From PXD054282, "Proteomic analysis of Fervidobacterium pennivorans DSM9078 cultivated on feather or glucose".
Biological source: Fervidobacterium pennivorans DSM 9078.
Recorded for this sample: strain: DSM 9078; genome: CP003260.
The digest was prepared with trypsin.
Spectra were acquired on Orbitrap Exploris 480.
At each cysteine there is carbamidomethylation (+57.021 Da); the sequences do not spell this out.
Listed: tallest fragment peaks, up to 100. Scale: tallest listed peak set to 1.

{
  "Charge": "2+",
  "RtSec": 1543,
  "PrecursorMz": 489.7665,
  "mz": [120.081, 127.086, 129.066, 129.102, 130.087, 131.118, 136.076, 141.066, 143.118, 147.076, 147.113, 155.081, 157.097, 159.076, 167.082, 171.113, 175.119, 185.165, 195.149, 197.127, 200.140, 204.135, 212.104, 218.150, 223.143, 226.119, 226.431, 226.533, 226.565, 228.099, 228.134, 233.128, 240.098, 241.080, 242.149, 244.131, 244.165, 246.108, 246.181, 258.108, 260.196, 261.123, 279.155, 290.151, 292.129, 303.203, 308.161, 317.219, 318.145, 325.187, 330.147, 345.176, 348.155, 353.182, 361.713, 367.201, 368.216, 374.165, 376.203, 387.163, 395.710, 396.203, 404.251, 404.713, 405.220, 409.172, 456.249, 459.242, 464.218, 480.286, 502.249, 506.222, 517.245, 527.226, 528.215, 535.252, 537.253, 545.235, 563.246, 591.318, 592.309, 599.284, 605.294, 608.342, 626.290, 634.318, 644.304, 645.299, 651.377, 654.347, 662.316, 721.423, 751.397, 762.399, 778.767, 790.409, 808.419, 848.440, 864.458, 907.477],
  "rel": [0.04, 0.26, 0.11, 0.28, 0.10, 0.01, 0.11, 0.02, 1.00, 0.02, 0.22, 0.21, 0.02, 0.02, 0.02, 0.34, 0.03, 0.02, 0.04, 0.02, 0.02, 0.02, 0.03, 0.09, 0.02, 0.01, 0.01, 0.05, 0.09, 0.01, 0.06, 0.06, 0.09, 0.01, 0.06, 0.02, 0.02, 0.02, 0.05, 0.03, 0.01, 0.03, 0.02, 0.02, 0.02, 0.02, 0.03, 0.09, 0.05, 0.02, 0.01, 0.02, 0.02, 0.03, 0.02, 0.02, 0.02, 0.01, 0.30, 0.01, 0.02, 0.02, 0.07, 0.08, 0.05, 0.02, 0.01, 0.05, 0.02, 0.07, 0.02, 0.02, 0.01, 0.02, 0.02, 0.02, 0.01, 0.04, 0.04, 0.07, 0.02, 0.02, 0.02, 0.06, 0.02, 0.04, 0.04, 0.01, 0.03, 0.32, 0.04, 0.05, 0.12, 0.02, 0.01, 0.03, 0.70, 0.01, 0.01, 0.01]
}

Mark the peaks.
internal-GP-CO at 127.09; y1-H2O at 129.10; y1-NH3 at 130.09; imm(Y) at 136.08; internal-SA-H2O at 141.07; a2 at 143.12; y1 at 147.11; internal-GP at 155.08; internal-VG at 157.10; internal-SA at 159.08; b2 at 171.11; a3 at 200.14; internal-SSA-H2O at 228.10; b3 at 228.13; internal-PY-CO at 233.13; internal-SSA at 246.11; y2 at 246.18; internal-PY at 261.12; y3 at 317.22; internal-GPY at 318.15; b4 at 325.19; internal-PYS-H2O at 330.15; internal-SSAV at 345.18; internal-PYS at 348.16; y7-H2O++ at 367.20; y7++ at 376.20; y8-H2O++ at 395.71; y8-NH3++ at 396.20; y4 at 404.25; y8++ at 404.71; internal-YSSA at 409.17; internal-PYSSA at 506.22; internal-PYSSAV at 605.29; a7 at 634.32; b7-H2O at 644.30; y6 at 654.35; b7 at 662.32; y7 at 751.40; y8-H2O at 790.41; y8 at 808.42

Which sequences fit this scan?
- AVGPYSSAVK (0.99)

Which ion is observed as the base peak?
m/z 143.118 represents a2, namely the first 2 residues (AV), charge 1+, minus CO.

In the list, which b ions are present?
b2, b3, b4 and b7.

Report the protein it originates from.
Endoribonuclease L-PSP, putative (Ferpe_0215, H9UA23), residues 12 to 21.